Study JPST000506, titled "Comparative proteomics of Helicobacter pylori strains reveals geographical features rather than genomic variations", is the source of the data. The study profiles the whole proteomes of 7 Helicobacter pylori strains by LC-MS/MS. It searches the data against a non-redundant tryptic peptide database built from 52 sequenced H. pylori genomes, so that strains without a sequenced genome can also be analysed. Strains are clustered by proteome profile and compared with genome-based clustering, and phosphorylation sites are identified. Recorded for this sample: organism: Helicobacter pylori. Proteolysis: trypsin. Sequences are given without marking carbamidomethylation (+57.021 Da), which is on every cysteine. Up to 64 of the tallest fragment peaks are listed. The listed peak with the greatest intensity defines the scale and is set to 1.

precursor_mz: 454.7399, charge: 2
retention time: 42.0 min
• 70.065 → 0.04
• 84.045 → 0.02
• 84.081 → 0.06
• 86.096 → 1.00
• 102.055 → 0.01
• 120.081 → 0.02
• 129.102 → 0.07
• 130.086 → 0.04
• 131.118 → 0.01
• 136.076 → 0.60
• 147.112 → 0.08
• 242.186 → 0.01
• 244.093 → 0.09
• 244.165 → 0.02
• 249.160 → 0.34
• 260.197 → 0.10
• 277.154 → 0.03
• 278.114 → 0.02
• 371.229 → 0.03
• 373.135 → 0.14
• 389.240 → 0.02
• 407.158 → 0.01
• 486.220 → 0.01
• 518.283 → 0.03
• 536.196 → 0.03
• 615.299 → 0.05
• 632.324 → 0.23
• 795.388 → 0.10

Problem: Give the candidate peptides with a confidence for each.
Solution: LYNEELK (very high)

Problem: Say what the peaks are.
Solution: y1 (147.112), y2 (260.197), y3 (389.240), y4 (518.283), y5 (632.324), y6 (795.388), b2 (277.154), y1-H2O (129.102), y1-NH3 (130.086), y2-H2O (242.186), y3-H2O (371.229), y5-NH3 (615.299), a2 (249.160), int(NE) (244.093), int(YN) (278.114), int(NEE) (373.135), int(YNE) (407.158), int(NEEL) (486.220), int(YNEE) (536.196), imm E-H2O (84.045), imm K-NH3 (84.081), imm L/I (86.096), imm E (102.055), imm Y (136.076)